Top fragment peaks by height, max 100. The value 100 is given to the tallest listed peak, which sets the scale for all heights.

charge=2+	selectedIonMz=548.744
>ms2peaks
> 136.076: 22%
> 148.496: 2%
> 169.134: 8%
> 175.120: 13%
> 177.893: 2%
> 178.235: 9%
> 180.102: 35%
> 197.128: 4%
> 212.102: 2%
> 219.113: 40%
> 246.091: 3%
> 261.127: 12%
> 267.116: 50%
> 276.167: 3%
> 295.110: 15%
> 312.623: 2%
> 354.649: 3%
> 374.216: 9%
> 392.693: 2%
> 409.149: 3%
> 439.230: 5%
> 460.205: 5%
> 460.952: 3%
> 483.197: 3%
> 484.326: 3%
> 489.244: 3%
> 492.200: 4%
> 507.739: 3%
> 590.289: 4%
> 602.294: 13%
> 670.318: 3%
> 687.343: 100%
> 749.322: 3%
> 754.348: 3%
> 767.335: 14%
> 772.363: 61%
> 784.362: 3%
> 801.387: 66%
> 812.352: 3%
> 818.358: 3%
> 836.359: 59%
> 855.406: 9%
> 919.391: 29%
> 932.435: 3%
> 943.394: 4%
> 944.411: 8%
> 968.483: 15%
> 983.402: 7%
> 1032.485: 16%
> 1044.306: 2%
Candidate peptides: {"IM[Oxidation]SM[Oxidation]YYTR": "99%"}
Mods: oxidation on M2 and oxidation on M4
Chemical formula: C47H73N11O15S2
Calculated monoisotopic mass: 1095.4729 Da
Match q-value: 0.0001
Observed mass: 1095.473 Da
Residues the ladder does not order: none
Ions assigned:
- imm(Y), 136.076
- y1, 175.120
- b2-CH4SO, 197.128
- b2, 261.127
- y2, 276.167
- y3, 439.230
- y7-CH4SO++, 460.205
- y7-H2O++, 483.197
- y7++, 492.200
- y4, 602.294
- y5, 749.322
- y6-CH4SO, 772.363
- y6-H2O, 818.358
- y6, 836.359
- y7, 983.402

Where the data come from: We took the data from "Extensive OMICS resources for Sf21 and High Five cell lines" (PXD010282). Organisms in this study: Spodoptera frugiperda and Trichoplusia ni. Experimental condition: strain: High Five; material: cells; extract: tryptic peptides, high pH reversed-phase prefractionated; method: MaxQuant Andromeda peak list, HCD FTMS. The enzyme used for digestion was trypsin. Peaks come from MaxQuant's processed lists, in which most multiply charged fragments are given as 1+.